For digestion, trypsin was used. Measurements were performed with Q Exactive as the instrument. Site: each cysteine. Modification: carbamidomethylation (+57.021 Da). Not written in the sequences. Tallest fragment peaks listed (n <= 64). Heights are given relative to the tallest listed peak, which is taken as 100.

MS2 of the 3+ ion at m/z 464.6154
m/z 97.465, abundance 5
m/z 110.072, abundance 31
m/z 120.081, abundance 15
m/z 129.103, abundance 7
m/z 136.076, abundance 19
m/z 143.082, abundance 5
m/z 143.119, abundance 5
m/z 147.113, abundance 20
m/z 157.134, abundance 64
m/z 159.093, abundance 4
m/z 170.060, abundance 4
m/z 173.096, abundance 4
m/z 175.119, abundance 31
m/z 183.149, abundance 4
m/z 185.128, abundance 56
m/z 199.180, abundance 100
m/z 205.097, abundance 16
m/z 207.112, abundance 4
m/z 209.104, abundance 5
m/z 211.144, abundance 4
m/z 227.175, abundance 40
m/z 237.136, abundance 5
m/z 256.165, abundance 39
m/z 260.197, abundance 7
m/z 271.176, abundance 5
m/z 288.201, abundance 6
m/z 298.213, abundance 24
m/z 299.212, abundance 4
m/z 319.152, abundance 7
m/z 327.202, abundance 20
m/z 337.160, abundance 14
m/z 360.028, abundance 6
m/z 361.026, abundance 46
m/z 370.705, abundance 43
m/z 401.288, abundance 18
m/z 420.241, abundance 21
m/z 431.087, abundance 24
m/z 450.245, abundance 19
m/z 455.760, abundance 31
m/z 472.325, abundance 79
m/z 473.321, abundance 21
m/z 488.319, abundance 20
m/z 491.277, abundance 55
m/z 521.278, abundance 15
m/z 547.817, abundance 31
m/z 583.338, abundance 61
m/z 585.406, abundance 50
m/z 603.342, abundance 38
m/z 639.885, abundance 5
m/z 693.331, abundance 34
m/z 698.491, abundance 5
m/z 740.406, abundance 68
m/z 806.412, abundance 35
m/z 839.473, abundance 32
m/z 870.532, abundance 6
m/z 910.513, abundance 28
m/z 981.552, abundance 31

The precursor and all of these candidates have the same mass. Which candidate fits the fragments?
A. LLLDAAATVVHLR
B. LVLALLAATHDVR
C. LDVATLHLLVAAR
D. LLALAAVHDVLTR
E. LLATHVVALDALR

Pick D, LLALAAVHDVLTR. Totals of matched b and y ions: 5 for A, 2 for B, 2 for C, 16 for D and 7 for E.

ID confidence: probable
Fragment assignments:
110.072	H immonium
143.082	internal AA
157.134	internal LA-CO
175.119	y(1)
185.128	internal LA
199.180	a(2)
227.175	b(2)
237.136	internal VH
256.165	internal ALA
298.213	b(3)
327.202	internal ALAA
370.705	y(6)^2
420.241	y(7)^2
455.760	y(8)^2
488.319	y(4)
491.277	y(9)^2
547.817	y(10)^2
583.338	y(11)^2
603.342	y(5)
639.885	y(12)^2
740.406	y(6)
839.473	y(7)
910.513	y(8)
981.552	y(9)